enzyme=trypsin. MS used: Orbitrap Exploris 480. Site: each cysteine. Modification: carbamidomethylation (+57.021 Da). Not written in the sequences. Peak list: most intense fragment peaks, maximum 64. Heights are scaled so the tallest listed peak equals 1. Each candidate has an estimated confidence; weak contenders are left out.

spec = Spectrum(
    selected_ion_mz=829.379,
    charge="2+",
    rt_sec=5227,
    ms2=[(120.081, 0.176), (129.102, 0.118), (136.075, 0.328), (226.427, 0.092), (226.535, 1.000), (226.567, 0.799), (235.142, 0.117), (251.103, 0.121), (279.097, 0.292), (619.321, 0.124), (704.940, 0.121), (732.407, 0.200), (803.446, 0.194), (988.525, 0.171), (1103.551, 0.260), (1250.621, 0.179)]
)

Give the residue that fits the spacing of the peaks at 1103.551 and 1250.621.
Gap: 147.070 | Match: phenylalanine (F) | Residue mass: 147.068

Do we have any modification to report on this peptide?
No.

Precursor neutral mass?
Subtract 1.00728 from the m/z and multiply the result by 2: 1656.743 Da.

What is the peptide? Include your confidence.
YDEFDNAALAMIER
ID confidence: 0.99

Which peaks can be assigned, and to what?
136.08 = immonium Y | 279.10 = b2 | 1103.55 = y10 | 732.41 = y6 | 803.45 = y7 | 1250.62 = y11 | 120.08 = immonium F | 988.53 = y9 | 619.32 = y5 | 251.10 = a2

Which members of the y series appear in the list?
y5, y6, y7, y9, y10 and y11.